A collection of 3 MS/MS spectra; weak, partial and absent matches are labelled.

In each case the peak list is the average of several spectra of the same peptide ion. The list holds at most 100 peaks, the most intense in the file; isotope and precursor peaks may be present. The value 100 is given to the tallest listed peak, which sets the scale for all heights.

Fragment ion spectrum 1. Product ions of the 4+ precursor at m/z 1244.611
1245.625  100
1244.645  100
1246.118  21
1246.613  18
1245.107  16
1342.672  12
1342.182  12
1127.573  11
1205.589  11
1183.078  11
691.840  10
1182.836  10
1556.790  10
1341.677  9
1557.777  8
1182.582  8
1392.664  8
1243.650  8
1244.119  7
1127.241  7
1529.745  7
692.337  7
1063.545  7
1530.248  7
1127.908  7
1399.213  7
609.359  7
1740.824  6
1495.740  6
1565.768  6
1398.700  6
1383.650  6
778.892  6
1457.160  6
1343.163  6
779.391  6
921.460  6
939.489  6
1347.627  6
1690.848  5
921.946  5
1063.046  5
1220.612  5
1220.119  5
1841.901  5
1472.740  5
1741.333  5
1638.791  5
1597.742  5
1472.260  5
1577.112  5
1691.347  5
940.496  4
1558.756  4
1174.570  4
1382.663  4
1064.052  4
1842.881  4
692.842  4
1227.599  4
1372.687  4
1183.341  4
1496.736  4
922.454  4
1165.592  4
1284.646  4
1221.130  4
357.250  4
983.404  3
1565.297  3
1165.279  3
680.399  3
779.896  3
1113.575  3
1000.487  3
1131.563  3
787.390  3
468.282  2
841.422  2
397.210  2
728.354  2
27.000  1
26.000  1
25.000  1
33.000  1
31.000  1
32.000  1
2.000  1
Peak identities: y3 357.25, b4 397.21, y5-17 468.28, b6 609.36, b7 680.40, y16(2+) 778.89, y16(2+) M+1 779.39, y16(2+) M+2 779.90, y19(2+) 921.46, b9 939.49, b9 M+1 940.50, y22(2+) 1063.05, y22(2+) M+1 1063.55, y22(2+) M+2 1064.05, y25(2+) 1220.12, y25(2+) M+1 1220.61, y25(2+) M+2 1221.13, y26(2+) 1284.65, b15 1382.66, b15 M+1 1383.65, y28(2+) 1398.70, y28(2+) M+1 1399.21, y29(2+) 1472.26, y29(2+) M+1 1472.74, b16 1495.74, b16 M+1 1496.74, y30(2+) 1529.75, y30(2+) M+1 1530.25, y16 1556.79, y16 M+1 1557.78, y16 M+2 1558.76, y31(2+) 1565.30, y32(2+) 1638.79, y34(2+) 1740.82, y34(2+) M+1 1741.33, y19 1841.90, y19 M+1 1842.88
Assignment: LPDAVIAC[+57.0215]VGGGSNAIGM[+15.9949]FADFIN[+0.9840]ETNVGLIGVEPGGHGIETGEHGAPLK
Chance of being right: 70%
Close rivals: LPDAVIAC[+57.0215]VGGGSNAIGM[+15.9949]FADFINETN[+0.9840]VGLIGVEPGGHGIETGEHGAPLK [15%]

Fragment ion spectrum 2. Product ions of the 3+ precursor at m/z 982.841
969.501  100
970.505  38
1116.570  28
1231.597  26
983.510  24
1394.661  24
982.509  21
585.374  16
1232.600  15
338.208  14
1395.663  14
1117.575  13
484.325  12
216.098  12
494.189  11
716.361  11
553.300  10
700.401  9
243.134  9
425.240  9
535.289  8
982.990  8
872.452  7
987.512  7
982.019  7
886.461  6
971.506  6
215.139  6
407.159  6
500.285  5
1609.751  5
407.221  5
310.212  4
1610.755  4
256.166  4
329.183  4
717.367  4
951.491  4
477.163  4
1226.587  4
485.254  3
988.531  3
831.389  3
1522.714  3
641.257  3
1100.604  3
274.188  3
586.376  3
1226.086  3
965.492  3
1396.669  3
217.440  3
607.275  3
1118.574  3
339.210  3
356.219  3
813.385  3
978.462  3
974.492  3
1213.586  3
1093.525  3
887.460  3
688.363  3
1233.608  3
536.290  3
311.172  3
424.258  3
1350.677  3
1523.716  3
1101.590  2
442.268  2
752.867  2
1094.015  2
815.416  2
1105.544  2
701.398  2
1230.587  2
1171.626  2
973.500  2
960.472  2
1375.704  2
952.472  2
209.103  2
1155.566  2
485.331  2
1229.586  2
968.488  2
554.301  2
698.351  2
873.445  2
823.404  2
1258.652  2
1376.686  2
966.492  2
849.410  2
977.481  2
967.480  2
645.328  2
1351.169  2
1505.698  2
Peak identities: internal-IPV 310.21, y9-18(2+) 485.25, y4 500.29, y6 700.40, y6 M+1 701.40, y8 886.46, y8 M+1 887.46, y9-18 969.50, y9-18 M+1 970.51, y9-18 M+2 971.51, y9 987.51, y9 M+1 988.53, y10 1100.60, y10 M+1 1101.59, y11 1171.63, y12 1258.65
Assignment: LPADGKLLSPFASFDESALTGESIPVER
Chance of being right: 90%

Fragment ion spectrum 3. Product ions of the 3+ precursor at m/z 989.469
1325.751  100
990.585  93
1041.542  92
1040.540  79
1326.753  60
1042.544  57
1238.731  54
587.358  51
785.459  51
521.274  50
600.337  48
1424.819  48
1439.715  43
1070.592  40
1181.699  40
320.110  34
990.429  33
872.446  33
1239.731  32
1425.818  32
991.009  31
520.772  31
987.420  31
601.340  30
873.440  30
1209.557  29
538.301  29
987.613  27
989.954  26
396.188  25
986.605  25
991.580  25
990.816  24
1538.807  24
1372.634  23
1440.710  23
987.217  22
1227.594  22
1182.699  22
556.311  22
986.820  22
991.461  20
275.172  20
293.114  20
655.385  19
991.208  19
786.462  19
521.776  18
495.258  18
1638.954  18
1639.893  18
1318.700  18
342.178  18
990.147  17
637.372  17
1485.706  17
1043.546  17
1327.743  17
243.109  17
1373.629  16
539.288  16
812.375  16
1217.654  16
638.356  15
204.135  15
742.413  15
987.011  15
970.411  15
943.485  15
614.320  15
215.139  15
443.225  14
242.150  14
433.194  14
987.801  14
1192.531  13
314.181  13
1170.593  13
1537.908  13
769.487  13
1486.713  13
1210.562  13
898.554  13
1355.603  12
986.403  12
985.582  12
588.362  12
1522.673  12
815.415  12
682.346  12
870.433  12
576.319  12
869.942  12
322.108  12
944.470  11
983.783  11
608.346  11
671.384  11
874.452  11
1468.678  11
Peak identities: y2 204.14, y3 275.17, b3 320.11, b4 433.19, y12(2+) 520.77, y6 600.34, y6 M+1 601.34, y10 872.45, y10 M+1 873.44, y10 M+2 874.45, y11 943.49, y12 1040.54, y12 M+1 1041.54, y12 M+2 1042.54, y12 M+3 1043.55
Assignment: MGMLPSASLN[+0.9840]EQGFGLYEPAGGSAPDIAGK
Chance of being right: 90%

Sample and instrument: Organism of origin: Escherichia coli. Method used for fragmentation: HCD.